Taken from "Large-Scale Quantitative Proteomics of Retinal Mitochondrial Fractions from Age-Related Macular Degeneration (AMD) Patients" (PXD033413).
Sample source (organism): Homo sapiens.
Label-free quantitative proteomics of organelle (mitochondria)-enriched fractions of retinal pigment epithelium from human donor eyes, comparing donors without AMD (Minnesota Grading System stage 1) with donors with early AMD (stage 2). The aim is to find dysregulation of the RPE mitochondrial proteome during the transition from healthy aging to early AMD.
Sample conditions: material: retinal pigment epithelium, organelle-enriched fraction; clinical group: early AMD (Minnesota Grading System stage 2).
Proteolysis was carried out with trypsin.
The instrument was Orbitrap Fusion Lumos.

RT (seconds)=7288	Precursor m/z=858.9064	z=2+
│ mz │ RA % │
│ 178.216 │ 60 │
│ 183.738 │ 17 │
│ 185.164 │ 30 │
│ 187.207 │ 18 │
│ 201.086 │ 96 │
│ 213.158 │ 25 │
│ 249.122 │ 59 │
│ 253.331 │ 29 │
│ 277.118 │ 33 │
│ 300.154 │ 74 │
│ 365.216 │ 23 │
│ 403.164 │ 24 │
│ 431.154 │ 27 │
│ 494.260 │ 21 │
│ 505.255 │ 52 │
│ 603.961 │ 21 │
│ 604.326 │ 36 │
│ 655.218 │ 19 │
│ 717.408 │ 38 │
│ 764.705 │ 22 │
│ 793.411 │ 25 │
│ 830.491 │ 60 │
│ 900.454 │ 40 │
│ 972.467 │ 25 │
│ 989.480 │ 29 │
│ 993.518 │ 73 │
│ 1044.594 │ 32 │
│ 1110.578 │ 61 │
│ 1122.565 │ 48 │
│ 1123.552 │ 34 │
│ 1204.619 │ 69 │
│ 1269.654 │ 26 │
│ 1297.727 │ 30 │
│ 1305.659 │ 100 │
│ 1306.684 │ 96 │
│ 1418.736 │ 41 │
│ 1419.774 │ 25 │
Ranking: {"FEGNFESLDLAEFAK": 0.99}
Elemental formula: C79H113N17O26 | Mass error: -3.5 ppm | Share of listed intensity explained: 27% | From protein: FUN14 domain-containing protein 2 (FUNDC2, Q9BWH2) | Residues: 47-61 | Protein's organism: Homo sapiens
Labelled peaks: 249.122 = a2, 277.118 = b2, 300.154 = internal DLA, 365.216 = y3, 431.154 = b4-NH3, 494.260 = y4, 793.411 = y7, 993.518 = y9, 1122.565 = y10, 1269.654 = y11